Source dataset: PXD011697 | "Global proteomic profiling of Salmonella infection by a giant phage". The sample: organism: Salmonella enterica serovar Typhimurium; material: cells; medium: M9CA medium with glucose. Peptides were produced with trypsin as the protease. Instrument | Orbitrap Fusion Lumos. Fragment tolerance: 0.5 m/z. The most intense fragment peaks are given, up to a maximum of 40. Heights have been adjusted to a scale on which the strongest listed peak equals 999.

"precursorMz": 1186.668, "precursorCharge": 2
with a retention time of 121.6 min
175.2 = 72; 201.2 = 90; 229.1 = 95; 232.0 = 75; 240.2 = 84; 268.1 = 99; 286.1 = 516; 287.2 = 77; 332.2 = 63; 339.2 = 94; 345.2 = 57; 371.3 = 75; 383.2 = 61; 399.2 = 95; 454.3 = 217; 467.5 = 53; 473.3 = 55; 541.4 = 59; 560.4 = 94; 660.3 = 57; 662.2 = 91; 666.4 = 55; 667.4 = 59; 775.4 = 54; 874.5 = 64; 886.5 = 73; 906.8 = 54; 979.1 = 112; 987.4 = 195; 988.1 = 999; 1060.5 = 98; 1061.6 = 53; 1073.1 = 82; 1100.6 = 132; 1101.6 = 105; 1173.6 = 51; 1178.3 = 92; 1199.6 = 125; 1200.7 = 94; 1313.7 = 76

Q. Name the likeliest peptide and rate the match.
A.
1. DIGLPGIADAHIVLTNLVSQIGR (prob. 99%)

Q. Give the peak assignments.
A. 286.1 (b3) | 987.4 (y9) | 1100.6 (y10) | 1199.6 (y11) | 1101.6 (y10 iso1) | 268.1 (b3-18) | 1060.5 (b11) | 399.2 (b4) | 229.1 (b2) | 560.4 (y5) | 1200.7 (y11 iso1) | 201.2 (a2) | 1073.1 (y21^2) | 371.3 (a4) | 232.0 (y2) | 886.5 (y8) | 175.2 (y1) | 345.2 (y3) | 666.4 (b7) | 473.3 (y4) | 1061.6 (b11 iso1) | 1173.6 (b12)

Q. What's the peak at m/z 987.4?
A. That peak, m/z 987.4, is y9: the last 9 residues (TNLVSQIGR), charge 1+.

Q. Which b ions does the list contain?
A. b2, b3, b4, b7, b11 and b12.